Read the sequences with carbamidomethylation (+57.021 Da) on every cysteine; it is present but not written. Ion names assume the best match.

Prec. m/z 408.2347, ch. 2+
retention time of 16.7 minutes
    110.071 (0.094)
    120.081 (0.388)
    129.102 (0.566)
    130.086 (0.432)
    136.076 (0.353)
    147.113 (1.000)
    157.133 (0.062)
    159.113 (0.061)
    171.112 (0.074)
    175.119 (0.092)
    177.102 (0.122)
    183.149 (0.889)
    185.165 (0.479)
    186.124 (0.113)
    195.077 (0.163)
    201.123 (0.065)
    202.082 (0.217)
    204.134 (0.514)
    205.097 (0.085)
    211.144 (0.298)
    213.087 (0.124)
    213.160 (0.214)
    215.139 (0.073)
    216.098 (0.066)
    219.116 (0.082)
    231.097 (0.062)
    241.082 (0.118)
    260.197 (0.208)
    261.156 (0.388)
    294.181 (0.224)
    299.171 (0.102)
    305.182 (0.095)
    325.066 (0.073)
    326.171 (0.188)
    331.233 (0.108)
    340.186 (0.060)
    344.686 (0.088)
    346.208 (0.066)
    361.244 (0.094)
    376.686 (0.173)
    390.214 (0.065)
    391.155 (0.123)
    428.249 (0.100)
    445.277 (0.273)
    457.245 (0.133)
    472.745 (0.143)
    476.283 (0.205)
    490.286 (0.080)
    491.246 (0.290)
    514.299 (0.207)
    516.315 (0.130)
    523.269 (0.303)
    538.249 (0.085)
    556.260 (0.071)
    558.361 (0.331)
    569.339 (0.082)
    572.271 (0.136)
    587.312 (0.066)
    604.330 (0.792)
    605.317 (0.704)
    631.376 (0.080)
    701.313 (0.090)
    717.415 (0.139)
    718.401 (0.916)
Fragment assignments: {"y6": 718.40, "a2": 183.15, "y5": 605.32, "b2": 211.14, "y4": 476.28, "y1": 175.12, "y5-18": 587.31, "b3": 340.19}
Likeliest peptide: PLETLSR
Estimated confidence: very low
Could also be: PIETLSR (very low); LEQNALK (very low)

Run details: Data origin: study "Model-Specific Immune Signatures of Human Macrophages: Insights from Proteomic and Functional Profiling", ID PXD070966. Sampled organism(s): Homo sapiens. Experimental condition: material: PBMC-derived macrophages; treatment: IFN-gamma; dose: 10 ng/mL; time: 48 h; medium: RPMI-1640 with 5% human serum and M-CSF. Digestion protease: trypsin. MS2 spectra: HCD, acquired on Orbitrap Exploris 480.